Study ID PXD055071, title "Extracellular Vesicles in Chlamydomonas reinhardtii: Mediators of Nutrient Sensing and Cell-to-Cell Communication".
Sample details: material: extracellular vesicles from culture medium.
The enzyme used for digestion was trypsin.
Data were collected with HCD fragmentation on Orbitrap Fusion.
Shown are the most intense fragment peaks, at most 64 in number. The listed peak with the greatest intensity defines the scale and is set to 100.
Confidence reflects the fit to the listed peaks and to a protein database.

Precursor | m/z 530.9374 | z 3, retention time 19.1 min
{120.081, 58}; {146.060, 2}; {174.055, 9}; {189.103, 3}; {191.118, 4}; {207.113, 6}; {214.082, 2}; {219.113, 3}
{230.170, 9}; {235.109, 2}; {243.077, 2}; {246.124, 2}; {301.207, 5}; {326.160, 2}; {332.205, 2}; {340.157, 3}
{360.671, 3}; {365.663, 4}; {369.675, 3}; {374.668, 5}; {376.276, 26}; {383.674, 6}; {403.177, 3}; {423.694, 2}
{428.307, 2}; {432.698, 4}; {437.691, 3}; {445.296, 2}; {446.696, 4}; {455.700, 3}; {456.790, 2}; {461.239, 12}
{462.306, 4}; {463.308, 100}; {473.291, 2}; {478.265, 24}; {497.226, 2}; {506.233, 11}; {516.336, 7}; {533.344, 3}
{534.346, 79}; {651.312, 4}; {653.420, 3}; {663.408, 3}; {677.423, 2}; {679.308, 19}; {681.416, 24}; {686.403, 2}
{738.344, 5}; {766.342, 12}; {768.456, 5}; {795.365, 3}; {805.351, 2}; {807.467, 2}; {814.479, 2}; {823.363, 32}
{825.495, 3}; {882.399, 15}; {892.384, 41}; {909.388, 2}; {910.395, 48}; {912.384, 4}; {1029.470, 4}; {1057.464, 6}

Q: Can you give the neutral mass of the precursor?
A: The calculation (m/z − 1.00728) × 3 returns 1589.790 Da.

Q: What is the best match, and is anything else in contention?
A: [+229.1629]-AC[+57.0215]W[+31.9898]SGSFASK[+229.1629]
How sure: 90%

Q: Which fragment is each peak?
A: 376.276 y1; 463.308 y2; 534.346 y3; 681.416 y4; 301.207 b1; 461.239 b2; 679.308 b3; 766.342 b4; 823.363 b5; 910.395 b6; 1057.464 b7; 445.296 y2-H2O; 516.336 y3-H2O; 663.408 y4-H2O; 332.205 y4-H2O^2+; 805.351 b5-H2O; 892.384 b6-H2O; 651.312 a3; 738.344 a4; 795.365 a5; 882.399 a6; 1029.470 a7; 191.118 int. FA-CO; 207.113 int. SF-CO; 219.113 int. FA; 235.109 int. SF; 120.081 Imm-F; 230.170 whole tag

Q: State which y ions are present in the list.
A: y1, y2, y3 and y4.

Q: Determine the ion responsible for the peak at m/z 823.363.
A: The peak at m/z 823.363 is assigned to b5, which represents the first 5 residues (ACWSG), charge 1+.